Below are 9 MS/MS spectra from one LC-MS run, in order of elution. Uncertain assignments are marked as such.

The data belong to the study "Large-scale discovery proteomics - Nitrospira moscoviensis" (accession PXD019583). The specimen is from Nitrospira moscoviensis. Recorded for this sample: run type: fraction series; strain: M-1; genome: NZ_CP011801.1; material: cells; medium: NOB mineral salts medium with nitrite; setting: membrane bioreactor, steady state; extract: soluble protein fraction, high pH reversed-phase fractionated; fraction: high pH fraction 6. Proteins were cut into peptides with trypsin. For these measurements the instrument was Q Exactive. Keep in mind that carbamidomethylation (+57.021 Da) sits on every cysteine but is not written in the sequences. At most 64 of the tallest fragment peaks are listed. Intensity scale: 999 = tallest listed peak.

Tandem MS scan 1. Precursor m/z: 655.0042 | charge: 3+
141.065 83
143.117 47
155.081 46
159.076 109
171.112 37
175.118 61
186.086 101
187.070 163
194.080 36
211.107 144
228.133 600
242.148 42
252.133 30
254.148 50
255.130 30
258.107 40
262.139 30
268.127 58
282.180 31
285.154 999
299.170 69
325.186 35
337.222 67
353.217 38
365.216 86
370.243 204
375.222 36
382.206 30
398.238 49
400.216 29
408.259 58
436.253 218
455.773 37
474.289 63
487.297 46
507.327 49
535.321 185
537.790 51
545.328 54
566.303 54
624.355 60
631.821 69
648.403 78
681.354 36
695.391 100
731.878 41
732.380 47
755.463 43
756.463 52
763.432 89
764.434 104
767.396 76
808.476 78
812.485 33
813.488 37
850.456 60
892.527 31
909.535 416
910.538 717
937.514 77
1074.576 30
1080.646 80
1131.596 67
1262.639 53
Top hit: GEAGLATVMGHEIAHALQR picked at isotope +2
How sure: 0.99
Runners-up: nothing close
Modified residues: none
Calculated mass: 1959.9949 Da
Stretches of unproven order: G1-E2, G4-L5, A16-Q18
Labelled peaks:
ion	m/z
b2	187.070
a2	159.076
y6	695.391
y7	808.476
y8	937.514
y14++	767.396
y11++	631.821
y10	1131.596
y1	175.118
y5	624.355
y10++	566.303
y11	1262.639
y9++	537.790
y13++ isotope	732.380
y4	487.297
y13++	731.878
b3	258.107
y12++	681.354
y9	1074.576

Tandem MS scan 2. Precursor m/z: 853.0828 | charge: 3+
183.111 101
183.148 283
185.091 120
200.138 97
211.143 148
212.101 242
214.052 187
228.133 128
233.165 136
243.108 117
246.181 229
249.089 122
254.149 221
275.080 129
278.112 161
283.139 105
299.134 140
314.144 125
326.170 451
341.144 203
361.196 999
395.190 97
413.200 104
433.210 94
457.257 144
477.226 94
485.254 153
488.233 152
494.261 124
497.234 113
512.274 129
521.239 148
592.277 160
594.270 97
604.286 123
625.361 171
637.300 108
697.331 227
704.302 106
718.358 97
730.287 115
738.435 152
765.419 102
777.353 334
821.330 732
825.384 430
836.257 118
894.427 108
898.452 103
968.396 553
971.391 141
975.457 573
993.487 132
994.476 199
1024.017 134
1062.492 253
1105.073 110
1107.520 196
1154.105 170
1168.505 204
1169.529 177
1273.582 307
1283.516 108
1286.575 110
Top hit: ASLPIDSVLLCNPNSPTGQACDVK picked at isotope +1
How sure: 0.90
Runners-up: nothing close
Modified residues: only the fixed ones
Calculated mass: 2555.2360 Da
Stretches of unproven order: A1-N12, P13-N14, P16-T17, G18-Q19, C21-D22, V23-K24
Labelled peaks:
ion	m/z
y9	975.457
internal-PID	326.170
y7	777.353
y12	1273.582
y10	1062.492
y2	246.181
b3-H2O	254.149
y5	592.277
y9++	488.233
y4	521.239
internal-PNS	299.134
internal-PIDSV	512.274
internal-PNSPT	497.234
y12++	637.300
internal-PIDS	413.200
b8-H2O	765.419

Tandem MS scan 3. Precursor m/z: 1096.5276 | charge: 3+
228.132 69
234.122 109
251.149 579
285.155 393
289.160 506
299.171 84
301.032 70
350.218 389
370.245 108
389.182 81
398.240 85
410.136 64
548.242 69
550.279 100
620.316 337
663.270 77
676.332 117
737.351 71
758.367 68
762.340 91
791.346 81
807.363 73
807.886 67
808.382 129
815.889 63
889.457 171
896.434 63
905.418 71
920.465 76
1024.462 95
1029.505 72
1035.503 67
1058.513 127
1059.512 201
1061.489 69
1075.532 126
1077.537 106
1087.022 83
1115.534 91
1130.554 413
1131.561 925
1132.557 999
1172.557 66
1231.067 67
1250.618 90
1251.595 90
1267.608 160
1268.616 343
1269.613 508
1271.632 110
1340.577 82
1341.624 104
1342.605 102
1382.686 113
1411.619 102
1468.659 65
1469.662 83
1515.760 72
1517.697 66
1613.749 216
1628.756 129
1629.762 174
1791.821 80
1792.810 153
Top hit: GKTEGQLNFPYGIAVDKEGCVYVVDSGN[Deamidated]NR
How sure: 0.50
Runners-up: anything else [0.50]
Labelled peaks:
ion	m/z
b21++	1132.557
y2	289.160
y9	1024.462
y7	762.340
y12	1340.577
y6	663.270
y5	548.242

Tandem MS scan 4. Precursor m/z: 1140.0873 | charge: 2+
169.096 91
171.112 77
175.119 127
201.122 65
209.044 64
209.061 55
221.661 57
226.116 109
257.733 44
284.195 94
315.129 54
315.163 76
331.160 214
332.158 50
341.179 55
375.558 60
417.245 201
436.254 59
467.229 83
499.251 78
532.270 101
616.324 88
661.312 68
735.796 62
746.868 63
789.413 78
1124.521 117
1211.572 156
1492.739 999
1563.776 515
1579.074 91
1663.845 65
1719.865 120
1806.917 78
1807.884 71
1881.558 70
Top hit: VAISTSGVAPALSGFMKEDLER picked at isotope +1
How sure: 0.99
Runners-up: nothing close
Modified residues: none
Calculated mass: 2277.1675 Da
Stretches of unproven order: V1-A2, S4-T5, P10-L12, G14-M16, L20-E21
Labelled peaks:
ion	m/z
y13	1492.739
y14	1563.776
y3	417.245
y10	1211.572
y1	175.119
y16	1719.865
y9	1124.521
y4	532.270
b3	284.195
internal-AP	169.096
b7	616.324
y6	789.413
y17	1806.917
b2	171.112
internal-SGVA	315.163
y5	661.312
internal-IS	201.122
y13++	746.868

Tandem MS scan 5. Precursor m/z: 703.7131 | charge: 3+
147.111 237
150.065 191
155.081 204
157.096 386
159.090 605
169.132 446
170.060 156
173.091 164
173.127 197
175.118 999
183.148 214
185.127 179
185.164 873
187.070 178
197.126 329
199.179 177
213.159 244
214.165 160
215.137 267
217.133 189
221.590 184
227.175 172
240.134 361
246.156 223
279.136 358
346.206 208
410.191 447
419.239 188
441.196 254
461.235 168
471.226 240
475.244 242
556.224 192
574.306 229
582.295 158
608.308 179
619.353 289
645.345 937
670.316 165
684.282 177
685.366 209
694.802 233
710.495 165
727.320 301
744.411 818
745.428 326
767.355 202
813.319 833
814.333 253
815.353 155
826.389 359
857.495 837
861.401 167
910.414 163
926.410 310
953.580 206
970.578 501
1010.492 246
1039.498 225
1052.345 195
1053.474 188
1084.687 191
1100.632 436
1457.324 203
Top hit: LVPVDEDQEIILVGLYHR picked at isotope +1
How sure: 0.85
Runners-up: anything else [0.15]
Modified residues: none
Calculated mass: 2107.1314 Da
Stretches of unproven order: L1-V2, P3-I10, G14-L15, Y16-H17
Labelled peaks:
ion	m/z
y1	175.118
y5	645.345
a2	185.164
y7	857.495
y6	744.411
y8	970.578
internal-PVDE	441.196
b2	213.159
y3	475.244
internal-PVDED	556.224
internal-PVDEDQ	684.282

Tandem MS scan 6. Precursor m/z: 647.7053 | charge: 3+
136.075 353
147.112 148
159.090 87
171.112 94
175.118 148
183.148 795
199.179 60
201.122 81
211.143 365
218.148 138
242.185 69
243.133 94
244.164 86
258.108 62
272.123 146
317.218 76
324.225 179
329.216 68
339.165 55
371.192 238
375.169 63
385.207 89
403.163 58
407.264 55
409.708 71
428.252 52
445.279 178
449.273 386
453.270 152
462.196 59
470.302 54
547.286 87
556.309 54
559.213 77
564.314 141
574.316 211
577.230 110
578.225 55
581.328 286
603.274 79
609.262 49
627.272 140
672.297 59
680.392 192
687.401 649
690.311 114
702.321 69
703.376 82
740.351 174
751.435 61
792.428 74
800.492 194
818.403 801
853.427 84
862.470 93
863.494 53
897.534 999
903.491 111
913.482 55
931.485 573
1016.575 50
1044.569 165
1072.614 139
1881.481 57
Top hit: KISSMK[Formyl]DLLPILEQVAK
How sure: 0.90
Runners-up: nothing close
Modified residues: formylation on K6
Calculated mass: 1940.1016 Da
Stretches of unproven order: K1-I2, S4-M5
Labelled peaks:
ion	m/z
y8	897.534
b7	818.403
internal-LP-CO	183.148
y6	687.401
b8	931.485
y8++	449.273
internal-LP	211.143
internal-PILEQ	581.328
internal-LEQ	371.192
y5	574.316
y7	800.492
internal-PILEQV	680.392
internal-LLP	324.225
y4	445.279
b9	1044.569
internal-PILE	453.270
y1	147.112
internal-K[Formyl]D	272.123
y2	218.148
a8	903.491
internal-LE	243.133
internal-VA	171.112
internal-K[Formyl]DL	385.207
b5	547.286
b6	703.376
y2-NH3	201.122
y3	317.218
b7++	409.708
b2	242.185
b3	329.216
internal-SMK[Formyl]	375.169
internal-EQ	258.108
internal-SSMK[Formyl]	462.196
internal-MK[Formyl]D	403.163
b8-H2O	913.482
y5-H2O	556.309
y4-NH3	428.252
a9	1016.575

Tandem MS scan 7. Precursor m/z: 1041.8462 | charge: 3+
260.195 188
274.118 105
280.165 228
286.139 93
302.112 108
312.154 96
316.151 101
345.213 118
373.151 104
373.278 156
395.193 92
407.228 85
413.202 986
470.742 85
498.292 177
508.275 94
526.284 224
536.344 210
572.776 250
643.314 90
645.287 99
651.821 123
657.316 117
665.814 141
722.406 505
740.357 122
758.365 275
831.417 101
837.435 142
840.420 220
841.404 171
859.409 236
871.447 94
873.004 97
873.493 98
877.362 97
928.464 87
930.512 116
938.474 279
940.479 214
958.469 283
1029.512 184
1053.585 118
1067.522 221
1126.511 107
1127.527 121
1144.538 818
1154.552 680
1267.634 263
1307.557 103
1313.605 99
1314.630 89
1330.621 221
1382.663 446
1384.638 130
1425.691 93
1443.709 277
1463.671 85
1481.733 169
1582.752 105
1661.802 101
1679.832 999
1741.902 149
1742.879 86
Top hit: TN[Deamidated]GKENLTVADWIPTVDISETDGEYLIK picked at isotope +1
How sure: 0.85
Runners-up: TNGKEN[Deamidated]LTVADWIPTVDISETDGEYLIK picked at isotope +1 [0.05]
Modified residues: deamidation on N2
Calculated mass: 3121.5343 Da
Stretches of unproven order: T1-N6, P14-T15, G23-E24, I27-K28
Labelled peaks under the best match:
ion	m/z
y15	1679.832
internal-PTVD	413.202
b11	1144.538
y10	1154.552
y6	722.406
y12	1382.663
b9	958.469
y8	938.474
b13	1443.709
b7	758.365
y11	1267.634
b11++	572.776
b8	859.409
internal-PTVDI	526.284
y9	1067.522
b12	1330.621
y15++	840.420
b9-H2O	940.479
y4	536.344
y2	260.195
b10	1029.512
b8-H2O	841.404
y13	1481.733
y3	373.278
y7	837.435
b12++	665.814
b7-H2O	740.357
b11-NH3	1127.527
internal-DW	302.112
internal-DW-CO	274.118
internal-ADW	373.151
y15-H2O	1661.802
internal-TVD	316.151
y15-H2O++	831.417
b12-NH3	1313.605
b6	645.287
internal-VAD	286.139
b13-H2O	1425.691
b17++	928.464
b9-H2O++	470.742

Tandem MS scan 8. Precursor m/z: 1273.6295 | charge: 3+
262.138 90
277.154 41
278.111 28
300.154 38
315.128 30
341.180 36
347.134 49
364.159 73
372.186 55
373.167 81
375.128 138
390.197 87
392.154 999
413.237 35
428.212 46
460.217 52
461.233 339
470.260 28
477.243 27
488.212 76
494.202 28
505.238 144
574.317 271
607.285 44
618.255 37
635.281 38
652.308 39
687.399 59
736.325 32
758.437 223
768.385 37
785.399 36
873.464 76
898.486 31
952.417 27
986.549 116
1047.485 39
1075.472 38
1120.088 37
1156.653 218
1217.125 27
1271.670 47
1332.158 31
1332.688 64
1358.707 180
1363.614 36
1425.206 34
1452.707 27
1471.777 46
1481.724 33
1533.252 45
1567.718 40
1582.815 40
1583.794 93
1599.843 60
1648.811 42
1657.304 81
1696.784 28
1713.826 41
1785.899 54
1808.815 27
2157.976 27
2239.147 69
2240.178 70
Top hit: NNYLFTSESVTEGHPDKIADQISDGILDAIIAQDK picked at isotope +1
How sure: 0.99
Runners-up: nothing close
Modified residues: none
Calculated mass: 3816.8694 Da
Stretches of unproven order: N1-Y3, S7-E8, S9-V10, T11-E12, G13-H14, P15-I18, A19-D20, G25-I26, D34-K35
Labelled peaks:
ion	m/z
b3	392.154
y4	461.233
y5	574.317
y7	758.437
y11	1156.653
y13	1358.707
b4	505.238
b3-NH3	375.128
y9	986.549
y30++	1583.794
y2	262.138
y3	390.197
y3-NH3	373.167
y31++	1657.304
b4-NH3	488.212
y8	873.464
a3	364.159
y21	2239.147
y15	1599.843
y6	687.399
y3-H2O	372.186
y17	1785.899
y12	1271.670
y14	1471.777
internal-IADQ	428.212
y29++	1533.252
y31-NH3++	1648.811
y32++	1713.826
internal-YL	277.154
y15-NH3	1582.815
b5	652.308
b5-NH3	635.281
internal-IAD	300.154
y21++	1120.088
internal-PDK	341.180
internal-ILDA	413.237
y27++	1425.206
b6-NH3	736.325
y25++	1332.158
internal-ADQ	315.128
internal-NY	278.111
a4	477.243
b8-NH3	952.417
y23++	1217.125

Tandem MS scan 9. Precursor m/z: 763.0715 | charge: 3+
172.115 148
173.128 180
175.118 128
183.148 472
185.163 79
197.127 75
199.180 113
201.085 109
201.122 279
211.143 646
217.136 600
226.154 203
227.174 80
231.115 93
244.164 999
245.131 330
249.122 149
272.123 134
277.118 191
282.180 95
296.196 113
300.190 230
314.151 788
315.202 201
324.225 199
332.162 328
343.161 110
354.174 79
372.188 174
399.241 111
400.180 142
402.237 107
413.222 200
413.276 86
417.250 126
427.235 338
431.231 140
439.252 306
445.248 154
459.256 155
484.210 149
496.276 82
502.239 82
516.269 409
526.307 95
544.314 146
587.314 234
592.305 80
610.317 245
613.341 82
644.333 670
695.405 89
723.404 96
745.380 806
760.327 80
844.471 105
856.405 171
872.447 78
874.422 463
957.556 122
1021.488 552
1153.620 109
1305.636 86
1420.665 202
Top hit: MLSIVPLLN[Deamidated]GGGLFETGAGGSAPK
How sure: 0.98
Runners-up: nothing close
Modified residues: deamidation on N9
Calculated mass: 2286.1930 Da
Stretches of unproven order: M1-L2, P6-L8, P23-K24
Labelled peaks:
ion	m/z
y2	244.164
y9	745.380
b3-H2O	314.151
y8	644.333
internal-PL	211.143
a2	217.136
y11	1021.488
internal-PL-CO	183.148
y10	874.422
y6	516.269
b4-H2O	427.235
b2	245.131
b3	332.162
internal-PLLN[Deamidated]	439.252
internal-LS	201.122
y7	587.314
internal-SIV	300.190
y2-H2O	226.154
y16	1420.665
y3	315.202
internal-PLL	324.225
internal-FE	277.118
internal-LS-CO	173.128
y10-H2O	856.405
y5	459.256
b4	445.248
internal-FE-CO	249.122
b5	544.314
a4	417.250
internal-LL-CO	199.180
internal-LN[Deamidated]GG	343.161
b12	1153.620
y4	402.237
internal-SIV-H2O	282.180
b5-H2O	526.307
internal-LSIV	413.276
y15	1305.636
internal-PLLN[Deamidated]G	496.276
y11-H2O++	502.239
internal-LL	227.174
y19++	872.447
internal-VP	197.127